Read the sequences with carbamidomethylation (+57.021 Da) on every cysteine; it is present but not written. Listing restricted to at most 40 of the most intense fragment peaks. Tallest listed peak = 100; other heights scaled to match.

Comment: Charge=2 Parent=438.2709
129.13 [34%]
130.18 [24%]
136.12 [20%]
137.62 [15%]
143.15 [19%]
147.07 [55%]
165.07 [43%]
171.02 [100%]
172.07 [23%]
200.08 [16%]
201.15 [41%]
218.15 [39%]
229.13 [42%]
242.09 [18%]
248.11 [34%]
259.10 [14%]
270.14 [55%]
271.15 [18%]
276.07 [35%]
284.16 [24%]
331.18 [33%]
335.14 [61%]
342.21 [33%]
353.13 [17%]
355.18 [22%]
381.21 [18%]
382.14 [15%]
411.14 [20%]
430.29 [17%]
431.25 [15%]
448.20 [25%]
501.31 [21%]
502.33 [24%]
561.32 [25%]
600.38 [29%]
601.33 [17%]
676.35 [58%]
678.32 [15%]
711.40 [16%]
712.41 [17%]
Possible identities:
1) FQVAVIAK (near certain, 99%)
Modified residues: none
Monoisotopic mass: 874.5276 Da
Intensity explained: 31%
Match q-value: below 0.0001
Source protein: Thymidylate synthase complementing protein ThyX (Tery_2080, Q113K3)
Protein positions: 4-11
Neutral mass: 874.527 Da
Residues whose order the peaks leave open: F1-Q2
Peak assignments:
y1-H2O 129.13
y1 147.07
y2-H2O 200.08
y2 218.15
a2 248.11
b2-NH3 259.10
b2 276.07
y3 331.18
y4 430.29
y5 501.31
y6 600.38
b7-H2O or y7-NH3 711.40
b7-NH3 712.41

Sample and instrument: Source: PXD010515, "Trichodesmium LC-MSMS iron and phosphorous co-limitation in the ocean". The sample was taken from Trichodesmium erythraeum IMS101. The protease used was trypsin. Instrument | Orbitrap Fusion. Fragment m/z values are accurate only to about 0.5.